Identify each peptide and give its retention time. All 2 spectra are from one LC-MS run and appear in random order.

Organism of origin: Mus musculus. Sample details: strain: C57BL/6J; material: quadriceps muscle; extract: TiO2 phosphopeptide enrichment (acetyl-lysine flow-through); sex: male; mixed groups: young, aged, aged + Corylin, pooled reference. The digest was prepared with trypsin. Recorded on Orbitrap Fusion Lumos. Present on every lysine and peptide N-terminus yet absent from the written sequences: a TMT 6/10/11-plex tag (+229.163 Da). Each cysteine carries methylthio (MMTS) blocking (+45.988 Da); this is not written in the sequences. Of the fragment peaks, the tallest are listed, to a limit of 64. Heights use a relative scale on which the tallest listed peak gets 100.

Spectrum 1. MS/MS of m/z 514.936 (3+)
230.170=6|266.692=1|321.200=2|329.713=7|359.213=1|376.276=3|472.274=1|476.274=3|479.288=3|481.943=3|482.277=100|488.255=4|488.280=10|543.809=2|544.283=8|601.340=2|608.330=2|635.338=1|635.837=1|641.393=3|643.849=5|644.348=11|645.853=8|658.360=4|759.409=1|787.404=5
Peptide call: EELGEGS[Phospho]RK [0.99]
Assigned peaks:
230.170  tag ion
266.692  y2^2
329.713  y4-H3PO4^2
359.213  b1
376.276  y1
479.288  y7-H3PO4^2
482.277  precursor-H3PO4^3
488.255  b2
543.809  y8-H3PO4^2
601.340  b3
658.360  b4
759.409  a5
787.404  b5
Eluted at 25.4 min

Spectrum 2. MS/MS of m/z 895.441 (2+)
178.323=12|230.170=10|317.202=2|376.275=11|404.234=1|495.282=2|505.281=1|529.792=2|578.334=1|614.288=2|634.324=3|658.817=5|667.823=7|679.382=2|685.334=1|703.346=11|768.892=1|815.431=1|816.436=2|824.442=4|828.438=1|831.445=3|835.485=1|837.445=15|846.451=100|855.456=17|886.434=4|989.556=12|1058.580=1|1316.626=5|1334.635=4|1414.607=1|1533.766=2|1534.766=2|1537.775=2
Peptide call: SSTES[Phospho]PGRTSDK [0.99]
Assigned peaks:
230.170  tag ion
317.202  b1
376.275  y1
404.234  b2
495.282  y7^2
505.281  b3
529.792  y8-H3PO4^2
578.334  y3
614.288  int PGRTSD
634.324  b4
658.817  b11-H3PO4^2
679.382  y4
703.346  b5-H3PO4
835.485  y5
846.451  precursor-H3PO4^2
886.434  precursor-H2O^2
989.556  y7
1058.580  y8-H3PO4
1316.626  b11-H3PO4
1414.607  b11
Eluted at 15.8 min